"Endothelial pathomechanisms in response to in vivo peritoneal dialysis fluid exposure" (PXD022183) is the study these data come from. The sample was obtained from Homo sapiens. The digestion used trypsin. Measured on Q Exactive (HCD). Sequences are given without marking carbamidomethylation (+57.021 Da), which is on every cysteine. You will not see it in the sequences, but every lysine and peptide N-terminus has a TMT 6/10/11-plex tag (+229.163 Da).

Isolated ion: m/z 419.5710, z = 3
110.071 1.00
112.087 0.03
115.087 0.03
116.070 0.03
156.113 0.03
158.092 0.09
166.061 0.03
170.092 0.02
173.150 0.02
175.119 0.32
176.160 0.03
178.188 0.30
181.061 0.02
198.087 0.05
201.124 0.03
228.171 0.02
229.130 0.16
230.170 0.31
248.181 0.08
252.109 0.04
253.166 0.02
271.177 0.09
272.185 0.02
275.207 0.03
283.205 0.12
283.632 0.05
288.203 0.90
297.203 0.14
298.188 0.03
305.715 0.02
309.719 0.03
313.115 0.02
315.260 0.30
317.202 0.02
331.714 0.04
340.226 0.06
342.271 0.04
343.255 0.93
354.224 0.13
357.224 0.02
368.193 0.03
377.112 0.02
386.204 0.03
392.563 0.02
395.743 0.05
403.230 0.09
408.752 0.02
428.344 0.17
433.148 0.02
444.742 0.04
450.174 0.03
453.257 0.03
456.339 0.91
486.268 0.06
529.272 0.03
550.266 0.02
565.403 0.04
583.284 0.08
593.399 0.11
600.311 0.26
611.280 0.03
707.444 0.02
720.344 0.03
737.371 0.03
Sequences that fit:
#1 LIHNM(ox)DLR - near certain
Modifications: oxidation on M5 | Error: +0.1 ppm | Matched intensity: 77% | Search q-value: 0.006 | Source protein: Hormone-sensitive lipase (LIPE, Q05469) | Position in protein: 298-305 | Taxon: Homo sapiens | Precursor neutral mass: 1255.691 Da
Labelled peaks: imm(H) at 110.071 | imm(R-NH3) at 112.087 | y(1)-NH3 at 158.092 | y(1) at 175.119 | cleaved tag at 230.170 | HN internal at 252.109 | y(2)-NH3 at 271.177 | y(2) at 288.203 | b(3)++ at 297.203 | a(1) at 315.260 | b(1) at 343.255 | b(4)++ at 354.224 | NM(ox)D internal at 377.112 | y(3)-NH3 at 386.204 | y(3) at 403.230 | a(2) at 428.344 | b(2) at 456.339 | y(4)-CH4SO at 486.268 | y(4) at 550.266 | a(3) at 565.403 | b(3) at 593.399 | y(5)-CH4SO at 600.311 | b(4) at 707.444 | y(6)-CH4SO at 737.371